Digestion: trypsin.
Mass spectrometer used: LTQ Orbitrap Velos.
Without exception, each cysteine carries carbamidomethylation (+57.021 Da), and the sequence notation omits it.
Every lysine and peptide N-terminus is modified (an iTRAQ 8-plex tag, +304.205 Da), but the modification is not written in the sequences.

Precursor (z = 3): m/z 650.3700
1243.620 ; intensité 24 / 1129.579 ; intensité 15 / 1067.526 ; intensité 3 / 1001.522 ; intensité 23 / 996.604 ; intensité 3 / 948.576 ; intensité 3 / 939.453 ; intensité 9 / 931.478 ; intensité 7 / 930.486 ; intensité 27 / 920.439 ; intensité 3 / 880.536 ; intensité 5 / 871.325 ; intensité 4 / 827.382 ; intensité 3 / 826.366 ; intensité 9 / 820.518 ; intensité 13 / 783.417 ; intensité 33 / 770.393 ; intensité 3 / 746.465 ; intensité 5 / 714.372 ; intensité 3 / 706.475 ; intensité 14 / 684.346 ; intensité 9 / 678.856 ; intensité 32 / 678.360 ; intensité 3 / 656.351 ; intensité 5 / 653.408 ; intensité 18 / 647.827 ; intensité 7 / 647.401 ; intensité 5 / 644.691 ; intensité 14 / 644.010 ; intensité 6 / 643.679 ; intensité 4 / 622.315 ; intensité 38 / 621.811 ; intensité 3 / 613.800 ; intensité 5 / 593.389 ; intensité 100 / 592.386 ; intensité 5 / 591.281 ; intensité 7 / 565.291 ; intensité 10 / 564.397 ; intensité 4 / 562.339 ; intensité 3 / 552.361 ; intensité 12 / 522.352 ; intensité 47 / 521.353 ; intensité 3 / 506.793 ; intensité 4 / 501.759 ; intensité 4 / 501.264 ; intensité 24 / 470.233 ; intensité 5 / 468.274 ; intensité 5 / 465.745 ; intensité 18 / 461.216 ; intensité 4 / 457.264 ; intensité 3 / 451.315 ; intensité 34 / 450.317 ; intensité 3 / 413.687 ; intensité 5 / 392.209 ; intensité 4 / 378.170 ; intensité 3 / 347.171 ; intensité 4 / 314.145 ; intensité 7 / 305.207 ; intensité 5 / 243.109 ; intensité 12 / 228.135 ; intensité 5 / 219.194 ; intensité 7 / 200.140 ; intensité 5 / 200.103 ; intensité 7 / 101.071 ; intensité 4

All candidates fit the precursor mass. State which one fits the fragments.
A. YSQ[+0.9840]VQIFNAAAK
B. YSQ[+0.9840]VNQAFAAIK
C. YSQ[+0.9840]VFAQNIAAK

The answer is C.

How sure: confident, 98%
Fragment ions:
451.32,y1
522.35,y2
593.39,y3
706.48,y4
820.52,y5
948.58,y6
468.27,b1
684.35,b3
783.42,b4
930.49,b5
1001.52,b6
1129.58,b7
1243.62,b8
656.35,a3
644.69,p-NH3+++
200.10,AQ internal
200.14,NI-CO internal
228.14,NI internal
243.11,QN internal
314.15,AQN internal
347.17,FAQ internal
461.22,FAQN internal
101.07,Q immonium